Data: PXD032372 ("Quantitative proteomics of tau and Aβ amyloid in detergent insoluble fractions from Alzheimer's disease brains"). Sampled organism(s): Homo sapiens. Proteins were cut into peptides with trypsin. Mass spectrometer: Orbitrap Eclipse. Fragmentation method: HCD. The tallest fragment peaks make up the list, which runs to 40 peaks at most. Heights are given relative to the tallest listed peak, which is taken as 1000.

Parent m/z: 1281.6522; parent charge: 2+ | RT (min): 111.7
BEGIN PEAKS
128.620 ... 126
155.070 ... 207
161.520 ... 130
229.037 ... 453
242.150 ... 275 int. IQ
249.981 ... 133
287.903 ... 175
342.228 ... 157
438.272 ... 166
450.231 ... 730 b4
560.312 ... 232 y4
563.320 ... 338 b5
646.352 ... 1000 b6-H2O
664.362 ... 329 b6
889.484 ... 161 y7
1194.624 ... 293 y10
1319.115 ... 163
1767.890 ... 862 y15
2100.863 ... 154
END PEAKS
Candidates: {"(-17.03)-QPIQITMPFTDIGTFETVWQVK": 0.90}
Intensity explained: 69% | Bonds covered: 7 of 21 | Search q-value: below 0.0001 | Source protein: CB1 cannabinoid receptor-interacting protein 1 (CNRIP1, Q96F85) | Species: Homo sapiens | Neutral mass: 2561.290 Da